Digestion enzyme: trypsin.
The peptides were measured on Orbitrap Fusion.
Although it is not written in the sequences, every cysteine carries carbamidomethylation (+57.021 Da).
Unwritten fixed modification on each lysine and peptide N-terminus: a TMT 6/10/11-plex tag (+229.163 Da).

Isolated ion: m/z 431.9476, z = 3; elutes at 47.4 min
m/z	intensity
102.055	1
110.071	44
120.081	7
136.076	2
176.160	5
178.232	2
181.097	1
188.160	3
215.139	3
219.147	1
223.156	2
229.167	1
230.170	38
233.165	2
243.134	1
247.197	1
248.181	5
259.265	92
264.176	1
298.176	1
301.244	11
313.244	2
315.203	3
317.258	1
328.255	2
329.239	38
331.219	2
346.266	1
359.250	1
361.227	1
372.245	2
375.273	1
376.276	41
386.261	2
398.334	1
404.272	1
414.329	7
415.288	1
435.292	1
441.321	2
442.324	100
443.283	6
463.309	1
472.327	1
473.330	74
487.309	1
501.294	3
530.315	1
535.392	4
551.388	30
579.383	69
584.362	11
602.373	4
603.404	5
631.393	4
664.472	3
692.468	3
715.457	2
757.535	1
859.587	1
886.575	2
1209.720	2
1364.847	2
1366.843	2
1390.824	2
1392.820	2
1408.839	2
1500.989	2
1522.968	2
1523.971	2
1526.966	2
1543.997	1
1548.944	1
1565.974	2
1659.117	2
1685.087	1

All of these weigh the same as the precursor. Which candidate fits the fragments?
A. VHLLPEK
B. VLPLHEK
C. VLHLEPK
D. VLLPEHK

C

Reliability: near certain, 99%
Labelled peaks:
- y1, 376.276
- y2, 473.330
- y3, 602.373
- y4, 715.457
- b1, 329.239
- b2, 442.324
- b3, 579.383
- b4, 692.468
- y1-NH3, 359.250
- y3-H2O, 584.362
- a1, 301.244
- a2, 414.329
- a3, 551.388
- a4, 664.472
- LE-CO internal, 215.139
- LE internal, 243.134
- immonium E, 102.055
- immonium H, 110.071
- intact tag, 230.170